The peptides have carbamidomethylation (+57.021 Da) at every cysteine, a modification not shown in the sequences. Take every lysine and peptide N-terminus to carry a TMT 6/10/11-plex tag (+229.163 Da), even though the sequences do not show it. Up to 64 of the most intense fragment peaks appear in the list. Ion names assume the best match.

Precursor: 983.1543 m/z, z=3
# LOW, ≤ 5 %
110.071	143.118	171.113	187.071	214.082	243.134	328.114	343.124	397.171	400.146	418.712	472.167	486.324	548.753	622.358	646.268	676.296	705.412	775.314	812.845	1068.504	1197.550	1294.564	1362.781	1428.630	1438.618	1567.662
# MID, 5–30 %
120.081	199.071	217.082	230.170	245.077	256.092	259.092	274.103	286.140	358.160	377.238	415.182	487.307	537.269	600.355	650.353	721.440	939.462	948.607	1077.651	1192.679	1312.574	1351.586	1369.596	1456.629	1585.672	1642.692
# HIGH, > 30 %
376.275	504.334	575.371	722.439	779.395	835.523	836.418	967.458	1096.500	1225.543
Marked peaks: 376.275 [y1 +K]; 504.334 [y2 +Q]; 575.371 [y3 +A]; 722.439 [y4 +F]; 835.523 [y5 +I]; 948.607 [y6 +L]; 1077.651 [y7 +E]; 1192.679 [y8 +D]; 1362.781 [y10 +GL]; 377.238 [b1 +F]; 537.269 [b2 +C]; 650.353 [b3 +L]; 779.395 [b4 +E]; 836.418 [b5 +G]; 967.458 [b6 +M]; 1096.500 [b7 +E]; 1225.543 [b8 +E]; 1312.574 [b9 +S]; 1369.596 [b10 +G]; 1456.629 [b11 +S]; 1585.672 [b12 +E]; 1642.692 [b13 +G]; 486.324 [y2-H2O]; 487.307 [y2-NH3]; 705.412 [y4-NH3]; 1294.564 [b9-H2O]; 1351.586 [b10-H2O]; 1438.618 [b11-H2O]; 1567.662 [b12-H2O]; 622.358 [a3]; 939.462 [a6]; 1068.504 [a7]; 1197.550 [a8]; 1428.630 [a11]; 143.118 [int GL-CO]; 171.113 [int GL]; 187.071 [int EG]; 199.071 [int ES-H2O]; 217.082 [int ES]; 243.134 [int LE]; 245.077 [int DE]; 256.092 [int ESG-H2O]; 259.092 [int EE]; 274.103 [int ESG]; 286.140 [int GLD]; 358.160 [int LDE]; 415.182 [int EGLD]; 120.081 [imm. F]; 230.170 [cleaved tag]
Assignment: FCLEGMEESGSEGLDELIFAQK
Confidence: 99%
Molecular formula: C123[13C]8H205N27[15N]2O43S2; Calculated monoisotopic mass: 2946.4397 Da; Mass error: +0.5 ppm; Bond coverage: 21 of 21; Taxon: Mus musculus; Measured neutral mass: 2946.441 Da

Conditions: The sample is from Mus musculus. Conditions of this sample: strain: C57BL/6N; sex: male and female mixed in TMT set. The proteins were cleaved with trypsin. Measured on Orbitrap Exploris 240 (HCD).